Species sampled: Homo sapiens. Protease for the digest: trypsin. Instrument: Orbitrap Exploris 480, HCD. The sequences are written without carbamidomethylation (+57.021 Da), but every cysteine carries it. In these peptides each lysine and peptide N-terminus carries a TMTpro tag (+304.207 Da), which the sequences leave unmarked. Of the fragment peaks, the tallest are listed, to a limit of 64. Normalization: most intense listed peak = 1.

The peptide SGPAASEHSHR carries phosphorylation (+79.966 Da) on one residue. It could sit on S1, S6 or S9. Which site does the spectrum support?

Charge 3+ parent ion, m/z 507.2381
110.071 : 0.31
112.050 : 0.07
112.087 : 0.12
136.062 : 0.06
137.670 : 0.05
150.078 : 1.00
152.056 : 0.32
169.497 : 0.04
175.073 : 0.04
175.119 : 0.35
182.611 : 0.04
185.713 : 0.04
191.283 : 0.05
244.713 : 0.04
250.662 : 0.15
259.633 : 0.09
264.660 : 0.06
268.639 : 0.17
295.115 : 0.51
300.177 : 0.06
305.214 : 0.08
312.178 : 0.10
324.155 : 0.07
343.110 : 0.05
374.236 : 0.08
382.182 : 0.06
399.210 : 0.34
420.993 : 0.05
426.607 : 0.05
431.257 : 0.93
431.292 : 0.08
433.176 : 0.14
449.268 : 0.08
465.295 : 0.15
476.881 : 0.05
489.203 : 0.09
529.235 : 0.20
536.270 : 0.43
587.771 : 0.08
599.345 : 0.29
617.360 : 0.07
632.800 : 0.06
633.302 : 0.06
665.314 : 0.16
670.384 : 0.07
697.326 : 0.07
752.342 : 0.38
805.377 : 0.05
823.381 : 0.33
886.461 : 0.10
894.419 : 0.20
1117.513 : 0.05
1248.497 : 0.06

Compatible with y(6)+ at 752.342, y(7)+ at 823.381 and y(8)+ at 894.419: S1. Not compatible: S6. A fit to y(3)+ at 399.210, y(4)+ at 536.270 and y(6)+ at 752.342 is obtained with S1 and not with S9. S[+79.9663]GPAASEHSHR, modified at S1.

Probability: 99%
What each peak is: immonium H (110.07), immonium R-NH3 (112.09), y(1)+ (175.12), y(4)-H2O++ (259.63), y(4)++ (268.64), intact tag (305.21), y(2)+ (312.18), y(5)-H2O++ (324.16), y(3)-NH3+ (382.18), y(3)+ (399.21), b(2)-H3PO4+ (431.26), b(2)+ (529.24), y(4)+ (536.27), b(4)-H3PO4+ (599.35), y(5)+ (665.31), b(5)-H3PO4+ (670.38), b(4)+ (697.33), y(6)+ (752.34), y(7)-H2O+ (805.38), y(7)+ (823.38), b(7)-H3PO4+ (886.46), y(8)+ (894.42)